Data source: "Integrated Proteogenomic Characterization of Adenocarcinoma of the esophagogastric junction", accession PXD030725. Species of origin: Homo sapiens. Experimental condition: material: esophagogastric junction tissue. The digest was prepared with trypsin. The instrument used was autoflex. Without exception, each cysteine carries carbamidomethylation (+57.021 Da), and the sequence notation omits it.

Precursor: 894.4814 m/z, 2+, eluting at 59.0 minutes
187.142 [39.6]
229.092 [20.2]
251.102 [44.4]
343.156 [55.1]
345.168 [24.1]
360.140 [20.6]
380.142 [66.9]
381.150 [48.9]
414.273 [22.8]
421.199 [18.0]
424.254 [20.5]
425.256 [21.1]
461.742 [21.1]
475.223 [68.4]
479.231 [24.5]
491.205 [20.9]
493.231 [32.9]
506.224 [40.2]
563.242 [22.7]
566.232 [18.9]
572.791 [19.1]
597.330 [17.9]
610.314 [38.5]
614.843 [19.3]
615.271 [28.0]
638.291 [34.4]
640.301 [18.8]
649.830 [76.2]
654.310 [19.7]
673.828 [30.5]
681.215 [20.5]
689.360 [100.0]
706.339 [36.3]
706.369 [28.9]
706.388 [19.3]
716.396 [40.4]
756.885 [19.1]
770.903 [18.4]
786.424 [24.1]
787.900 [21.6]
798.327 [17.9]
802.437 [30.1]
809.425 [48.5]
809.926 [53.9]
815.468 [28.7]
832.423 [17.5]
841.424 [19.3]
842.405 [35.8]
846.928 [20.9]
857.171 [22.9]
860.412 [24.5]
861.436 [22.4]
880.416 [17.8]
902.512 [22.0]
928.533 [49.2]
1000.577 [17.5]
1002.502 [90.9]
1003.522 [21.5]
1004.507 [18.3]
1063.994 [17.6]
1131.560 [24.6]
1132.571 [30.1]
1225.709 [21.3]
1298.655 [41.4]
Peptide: LGGN[+0.9840]YGPTVLVQQEALK
P(correct): 0.85
Next best: none
Modifications: deamidation on N4
Molecular formula: C80H130N20O26
Theoretical neutral mass: 1786.9465 Da
Explained intensity: 21%
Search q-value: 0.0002
Protein's organism: Homo sapiens
Order taken from the database: L1-G2, G3-N4, P7-V9, Q12-K17
Peaks accounted for: y6 = 716.396 | y7 = 815.468 | y8 = 928.533 | y11 = 1225.709 | y15++ = 809.425 | b4 = 343.156 | b5 = 506.224 | b6 = 563.242 | b9 = 860.412 | b9-H2O = 842.405 | y15++ isotope = 809.926